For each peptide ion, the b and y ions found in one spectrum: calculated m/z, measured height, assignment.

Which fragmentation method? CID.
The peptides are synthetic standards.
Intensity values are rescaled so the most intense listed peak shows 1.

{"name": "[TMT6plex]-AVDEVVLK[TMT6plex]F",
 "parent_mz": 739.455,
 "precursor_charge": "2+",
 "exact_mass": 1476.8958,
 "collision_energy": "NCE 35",
 "peak_list": [[301.207, 0.140, "b_1"], [400.276, 0.110, "b_2"], [417.786, 0.020, "y_5²⁺"], [482.307, 0.010, "y_6²⁺"], [515.303, 0.680, "b_3"], [523.344, 0.280, "y_2"], [539.821, 0.020, "y_7²⁺"], [589.355, 0.010, "y_8²⁺"], [636.428, 0.230, "y_3"], [644.345, 0.320, "b_4"], [656.916, 1.000, "b_8²⁺"], [743.414, 0.140, "b_5"], [834.565, 0.160, "y_5"], [842.482, 0.270, "b_6"], [955.566, 0.190, "b_7"], [963.608, 0.530, "y_6"], [1078.635, 0.210, "y_7"], [1177.703, 0.130, "y_8"]]}

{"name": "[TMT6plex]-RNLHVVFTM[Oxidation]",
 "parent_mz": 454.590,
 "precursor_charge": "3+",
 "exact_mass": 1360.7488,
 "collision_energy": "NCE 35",
 "peak_list": [[166.053, 0.190, "y_1"], [267.101, 0.160, "y_2"], [375.732, 0.030, "b_4²⁺"], [414.169, 0.100, "y_3"], [425.266, 0.120, "b_5²⁺"], [474.801, 0.520, "b_6²⁺"], [513.238, 0.020, "y_4"], [548.335, 0.670, "b_7²⁺"], [598.859, 1.000, "b_8²⁺"]]}

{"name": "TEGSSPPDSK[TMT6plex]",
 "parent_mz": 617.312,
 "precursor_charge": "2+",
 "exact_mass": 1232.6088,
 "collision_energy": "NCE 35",
 "peak_list": [[231.098, 0.040, "b_2"], [288.119, 0.030, "b_3"], [375.151, 0.040, "b_4"], [376.276, 0.060, "y_1"], [386.724, 1.000, "y_5²⁺"], [430.240, 0.070, "y_6²⁺"], [462.183, 0.150, "b_5"], [463.308, 0.100, "y_2"], [473.756, 0.030, "y_7²⁺"], [502.267, 0.120, "y_8²⁺"], [559.236, 0.030, "b_6"], [566.788, 0.020, "y_9²⁺"], [578.335, 0.030, "y_3"], [675.387, 0.150, "y_4"], [771.316, 0.070, "b_8"], [772.440, 0.930, "y_5"], [858.348, 0.030, "b_9"], [859.472, 0.170, "y_6"], [946.504, 0.020, "y_7"], [1003.526, 0.070, "y_8"]]}

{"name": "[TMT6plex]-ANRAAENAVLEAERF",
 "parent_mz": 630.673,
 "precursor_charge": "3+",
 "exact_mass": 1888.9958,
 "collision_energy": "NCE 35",
 "peak_list": [[286.179, 0.071, "b_3²⁺"], [322.187, 0.179, "y_2"], [357.216, 0.036, "b_5²⁺"], [421.738, 0.286, "b_6²⁺"], [478.759, 0.286, "b_7²⁺"], [514.278, 0.536, "b_8²⁺"], [522.267, 0.393, "y_4"], [563.812, 0.714, "b_9²⁺"], [620.354, 0.107, "b_10²⁺"], [651.310, 0.179, "y_5"], [684.875, 1.000, "b_11²⁺"], [720.394, 0.322, "b_12²⁺"], [764.394, 0.500, "y_6"], [784.915, 0.536, "b_13²⁺"], [795.405, 0.071, "y_14²⁺"], [842.468, 0.036, "b_6"], [863.462, 0.179, "y_7"], [934.499, 0.071, "y_8"], [1027.548, 0.071, "b_8"], [1048.542, 0.107, "y_9"], [1126.617, 0.071, "b_9"]]}

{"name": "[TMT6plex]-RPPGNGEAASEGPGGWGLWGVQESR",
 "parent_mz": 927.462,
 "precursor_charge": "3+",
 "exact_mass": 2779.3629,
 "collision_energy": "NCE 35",
 "peak_list": [[262.151, 0.039, "y_2"], [376.224, 0.177, "b_5²⁺"], [386.271, 0.098, "b_1"], [391.194, 0.039, "y_3"], [469.256, 0.118, "b_7²⁺"], [504.775, 0.157, "b_8²⁺"], [519.252, 0.137, "y_4"], [540.293, 0.196, "b_9²⁺"], [583.809, 0.118, "b_10²⁺"], [618.321, 0.098, "y_5"], [637.398, 0.020, "b_4"], [637.817, 0.059, "y_11²⁺"], [648.331, 0.608, "b_11²⁺"], [666.328, 0.039, "y_12²⁺"], [675.342, 0.569, "y_6"], [676.841, 0.490, "b_12²⁺"], [714.855, 0.274, "y_13²⁺"], [725.368, 0.078, "b_13²⁺"], [743.365, 0.255, "y_14²⁺"], [751.441, 0.039, "b_5"], [753.879, 0.274, "b_14²⁺"], [782.389, 0.451, "b_15²⁺"], [807.887, 0.039, "y_15²⁺"], [808.463, 0.078, "b_6"], [851.403, 0.059, "y_16²⁺"], [861.421, 1.000, "y_7"], [875.429, 0.373, "b_16²⁺"], [886.921, 0.157, "y_17²⁺"], [903.940, 0.529, "b_17²⁺"], [937.505, 0.078, "b_7"], [960.482, 0.627, "b_18²⁺"], [974.505, 0.196, "y_8"], [986.961, 0.020, "y_19²⁺"], [1008.542, 0.098, "b_8"], [1015.472, 0.059, "y_20²⁺"], [1031.527, 0.784, "y_9"], [1053.521, 0.412, "b_19²⁺"], [1072.493, 0.059, "y_21²⁺"], [1079.579, 0.137, "b_9"], [1082.032, 0.196, "b_20²⁺"], [1101.004, 0.098, "y_22²⁺"], [1131.566, 0.177, "b_21²⁺"], [1149.530, 0.039, "y_23²⁺"], [1166.612, 0.078, "b_10"], [1195.596, 0.177, "b_22²⁺"], [1198.057, 0.216, "y_24²⁺"], [1217.606, 0.196, "y_10"], [1260.117, 0.314, "b_23²⁺"], [1274.628, 0.177, "y_11"], [1295.654, 0.294, "b_11"], [1303.633, 0.196, "b_24²⁺"], [1331.649, 0.118, "y_12"], [1352.676, 0.196, "b_12"], [1428.702, 0.235, "y_13"], [1449.728, 0.039, "b_13"], [1485.723, 0.412, "y_14"], [1506.750, 0.039, "b_14"], [1563.771, 0.039, "b_15"], [1614.766, 0.059, "y_15"], [1701.798, 0.078, "y_16"], [1749.851, 0.020, "b_16"], [1772.835, 0.020, "y_17"], [1843.872, 0.039, "y_18"], [1919.956, 0.039, "b_18"]]}

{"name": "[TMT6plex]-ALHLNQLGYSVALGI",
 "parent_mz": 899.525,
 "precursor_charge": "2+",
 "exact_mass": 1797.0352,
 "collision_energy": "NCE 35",
 "peak_list": [[414.291, 0.020, "b_2"], [538.824, 0.090, "b_8²⁺"], [551.350, 0.020, "b_3"], [620.356, 0.190, "b_9²⁺"], [663.872, 0.100, "b_10²⁺"], [664.434, 0.070, "b_4"], [713.406, 0.120, "b_11²⁺"], [749.425, 1.000, "y_14²⁺"], [778.477, 0.020, "b_5"], [779.430, 0.010, "y_8"], [805.467, 0.230, "b_13²⁺"], [833.978, 0.150, "b_14²⁺"], [906.536, 0.020, "b_6"], [1019.620, 0.070, "b_7"], [1020.572, 0.030, "y_10"], [1076.641, 0.020, "b_8"], [1239.705, 0.050, "b_9"], [1326.737, 0.010, "b_10"], [1425.805, 0.010, "b_11"]]}

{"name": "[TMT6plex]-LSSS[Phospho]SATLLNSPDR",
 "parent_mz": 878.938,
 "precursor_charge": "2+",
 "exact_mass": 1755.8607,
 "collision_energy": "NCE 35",
 "peak_list": [[343.254, 0.200, "b_1"], [387.199, 0.070, "y_3"], [430.286, 0.160, "b_2"], [474.231, 0.130, "y_4"], [517.318, 0.070, "b_3"], [588.274, 0.170, "y_5"], [664.298, 0.020, "y_12²⁺"], [684.317, 0.060, "b_4"], [701.358, 0.230, "y_6"], [771.349, 0.020, "b_5"], [814.442, 1.000, "y_7"], [842.386, 0.220, "b_6"], [915.489, 0.210, "y_8"], [943.434, 0.040, "b_7"], [986.527, 0.110, "y_9"], [1056.518, 0.090, "b_8"], [1073.559, 0.570, "y_10"], [1169.602, 0.110, "b_9"], [1240.557, 0.040, "y_11"], [1283.645, 0.130, "b_10"], [1327.589, 0.020, "y_12"], [1370.677, 0.010, "b_11"], [1414.621, 0.090, "y_13"], [1467.729, 0.040, "b_12"], [1582.756, 0.170, "b_13"]]}

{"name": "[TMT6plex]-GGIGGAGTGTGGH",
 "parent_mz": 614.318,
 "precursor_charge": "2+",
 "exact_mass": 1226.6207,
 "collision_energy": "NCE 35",
 "peak_list": [[213.098, 0.280, "y_2"], [270.120, 0.190, "y_3"], [287.192, 0.090, "b_1"], [293.633, 0.020, "y_7²⁺"], [329.151, 0.060, "y_8²⁺"], [344.213, 0.060, "b_2"], [357.662, 0.080, "y_9²⁺"], [371.167, 0.150, "y_4"], [386.173, 0.130, "y_10²⁺"], [428.189, 0.350, "y_5"], [442.715, 0.190, "y_11²⁺"], [457.297, 0.330, "b_3"], [471.225, 0.190, "y_12²⁺"], [514.319, 0.330, "b_4"], [529.237, 0.280, "y_6"], [571.340, 0.560, "b_5"], [586.258, 0.960, "y_7"], [642.377, 0.410, "b_6"], [657.295, 0.040, "y_8"], [699.399, 0.330, "b_7"], [714.317, 0.090, "y_9"], [771.338, 0.210, "y_10"], [800.446, 0.440, "b_8"], [857.468, 0.240, "b_9"], [884.422, 0.050, "y_11"], [941.444, 0.080, "y_12"], [958.516, 0.440, "b_10"], [1015.537, 1.000, "b_11"], [1072.558, 0.970, "b_12"]]}

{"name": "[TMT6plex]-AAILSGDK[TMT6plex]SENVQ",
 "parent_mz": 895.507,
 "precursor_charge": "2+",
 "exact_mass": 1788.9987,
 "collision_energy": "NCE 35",
 "peak_list": [[301.207, 0.080, "b_1"], [372.244, 0.160, "b_2"], [485.328, 0.210, "b_3"], [596.804, 0.020, "y_9²⁺"], [598.413, 0.170, "b_4"], [607.879, 0.090, "b_8²⁺"], [651.395, 0.050, "b_9²⁺"], [685.445, 0.100, "b_5"], [709.888, 0.010, "y_11²⁺"], [715.916, 0.260, "b_10²⁺"], [742.466, 0.040, "b_6"], [772.938, 0.850, "b_11²⁺"], [822.472, 1.000, "b_12²⁺"], [857.493, 0.390, "b_7"], [933.520, 0.340, "y_6"], [1048.547, 0.040, "y_7"], [1105.569, 0.120, "y_8"], [1192.601, 0.180, "y_9"], [1214.751, 0.020, "b_8"], [1305.685, 0.150, "y_10"], [1418.769, 0.050, "y_11"], [1430.826, 0.020, "b_10"], [1489.806, 0.060, "y_12"], [1544.868, 0.010, "b_11"]]}

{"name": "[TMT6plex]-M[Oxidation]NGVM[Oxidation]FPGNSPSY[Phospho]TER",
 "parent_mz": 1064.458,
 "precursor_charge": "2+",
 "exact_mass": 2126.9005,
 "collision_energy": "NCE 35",
 "peak_list": [[377.206, 0.040, "b_1"], [405.209, 0.040, "y_3"], [491.249, 0.050, "b_2"], [548.270, 0.040, "b_3"], [647.338, 0.170, "b_4"], [648.239, 0.070, "y_4"], [667.774, 0.020, "y_11²⁺"], [735.271, 0.040, "y_5"], [794.374, 0.190, "b_5"], [832.324, 0.350, "y_6"], [876.358, 0.030, "y_15²⁺"], [919.356, 0.280, "y_7"], [941.442, 0.470, "b_6"], [1038.495, 0.080, "b_7"], [1090.420, 0.230, "y_9"], [1095.516, 0.030, "b_8"], [1187.473, 1.000, "y_10"], [1209.559, 0.140, "b_9"], [1296.591, 0.140, "b_10"], [1334.541, 0.180, "y_11"], [1393.644, 0.010, "b_11"], [1480.676, 0.010, "b_12"], [1481.577, 0.150, "y_12"], [1580.645, 0.030, "y_13"], [1637.667, 0.070, "y_14"], [1723.706, 0.010, "b_13"], [1751.709, 0.060, "y_15"], [1824.754, 0.010, "b_14"], [1953.796, 0.040, "b_15"]]}